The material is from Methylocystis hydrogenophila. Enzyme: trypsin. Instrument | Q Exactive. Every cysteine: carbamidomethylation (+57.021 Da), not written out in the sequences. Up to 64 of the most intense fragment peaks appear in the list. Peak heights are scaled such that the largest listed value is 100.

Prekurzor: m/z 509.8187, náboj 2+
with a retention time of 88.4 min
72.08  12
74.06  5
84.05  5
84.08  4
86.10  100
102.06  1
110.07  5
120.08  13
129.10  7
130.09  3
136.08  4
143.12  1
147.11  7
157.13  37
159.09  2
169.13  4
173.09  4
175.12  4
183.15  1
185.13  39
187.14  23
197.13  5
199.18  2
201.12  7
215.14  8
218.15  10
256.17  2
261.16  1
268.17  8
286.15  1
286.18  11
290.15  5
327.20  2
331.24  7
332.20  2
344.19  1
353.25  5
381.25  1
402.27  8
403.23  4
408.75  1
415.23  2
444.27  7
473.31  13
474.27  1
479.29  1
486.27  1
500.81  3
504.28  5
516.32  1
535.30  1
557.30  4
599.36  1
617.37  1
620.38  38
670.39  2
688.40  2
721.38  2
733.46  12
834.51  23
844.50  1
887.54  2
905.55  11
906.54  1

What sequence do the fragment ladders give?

The precursor m/z of 509.8187 at charge 2+ translates to a neutral mass of 1017.623 Da.

y series, read from the C-terminus, beginning at water plus a proton (19.018):
y1 147.11: +128.09 = K
y2 218.15: +71.04 = A
y3 331.24: +113.09 = L/I
y4 402.27: +71.03 = A
y5 473.31: +71.04 = A
y6 620.38: +147.07 = F
y7 733.46: +113.08 = L/I
y8 834.51: +101.05 = T
y9 905.55: +71.04 = A
What remains between the final y ion and the whole peptide (MH+)? 113.08 = L/I

Start at 1.007 (a proton) and follow the b series from the N-terminus:
b2 185.13: +184.12 = a gap consistent with A + L/I
b3 286.18: +101.05 = T
b 617.37: +331.19 = an unread stretch
b 688.40: +71.03 = A
Taking water and the last b ion from MH+ leaves 312.22 = a mass that would fit R + R

The peptide that matches is LATLFAALAK, with a calculated mass of 1017.622 Da. Note that the steps do not separate L from I.

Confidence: 99%
Annotated peaks: imm T (74.06); imm K-NH3 (84.08); imm L/I (86.10); imm F (120.08); y1-H2O (129.10); y1-NH3 (130.09); y1 (147.11); a2 (157.13); internal-AT (173.09); b2 (185.13); internal-TL-CO (187.14); internal-TL-H2O (197.13); y2-NH3 (201.12); internal-TL (215.14); y2 (218.15); internal-AAL (256.17); internal-LF (261.16); b3-H2O (268.17); b3 (286.18); internal-FAA (290.15); internal-AALA (327.20); y3 (331.24); internal-LFA (332.20); b4-H2O (381.25); y4 (402.27); internal-LFAA (403.23); y8-H2O 2+ (408.75); y9-H2O 2+ (444.27); y5 (473.31); precursor-H2O 2+ (500.81); b6-H2O (599.36); b6 (617.37); y6 (620.38); b7-H2O (670.39); b7 (688.40); y7 (733.46); y8 (834.51); y9-H2O (887.54); y9 (905.55)